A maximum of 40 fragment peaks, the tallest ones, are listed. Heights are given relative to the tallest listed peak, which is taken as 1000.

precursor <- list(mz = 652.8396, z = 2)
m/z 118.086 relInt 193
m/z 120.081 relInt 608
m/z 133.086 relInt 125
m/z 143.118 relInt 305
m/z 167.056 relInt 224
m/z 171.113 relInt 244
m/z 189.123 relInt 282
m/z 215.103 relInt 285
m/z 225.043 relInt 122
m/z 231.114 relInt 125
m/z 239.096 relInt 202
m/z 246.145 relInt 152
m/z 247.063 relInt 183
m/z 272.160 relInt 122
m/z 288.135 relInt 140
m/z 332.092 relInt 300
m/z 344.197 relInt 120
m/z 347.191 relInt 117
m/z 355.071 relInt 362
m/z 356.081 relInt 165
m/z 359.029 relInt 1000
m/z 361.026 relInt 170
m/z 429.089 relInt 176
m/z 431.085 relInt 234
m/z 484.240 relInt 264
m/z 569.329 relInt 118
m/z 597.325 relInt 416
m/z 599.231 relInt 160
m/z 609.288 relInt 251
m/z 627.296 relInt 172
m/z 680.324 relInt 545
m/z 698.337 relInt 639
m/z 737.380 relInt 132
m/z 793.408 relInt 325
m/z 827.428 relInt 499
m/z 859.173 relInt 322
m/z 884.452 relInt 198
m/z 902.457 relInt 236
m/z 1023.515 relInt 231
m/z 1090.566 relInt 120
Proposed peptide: [+42.0106]-ATPDSLALFTGLG (prob. 99%)
Modifications: acetylation on the N-terminus | Elemental formula: C59H93N13O20 | Monoisotopic mass: 1303.6660 Da | Precursor error: -1.0 ppm | Explained intensity: 42%
Identified fragments: {"imm. F": 120.081, "y2-H2O": 171.113, "y2": 189.123, "b2": 215.103, "y3": 246.145, "int(SLA)": 272.160, "y4": 347.191, "int(PDSLA)": 484.240, "int(PDSLAL)": 597.325, "b6-H2O": 609.288, "b6": 627.296, "b7-H2O": 680.324, "b7": 698.337, "b8-H2O": 793.408}

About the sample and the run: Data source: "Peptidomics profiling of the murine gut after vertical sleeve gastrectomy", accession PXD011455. The sample under study is from Mus musculus. Peptides analyzed as is, no protease digest. Measured on Q Exactive.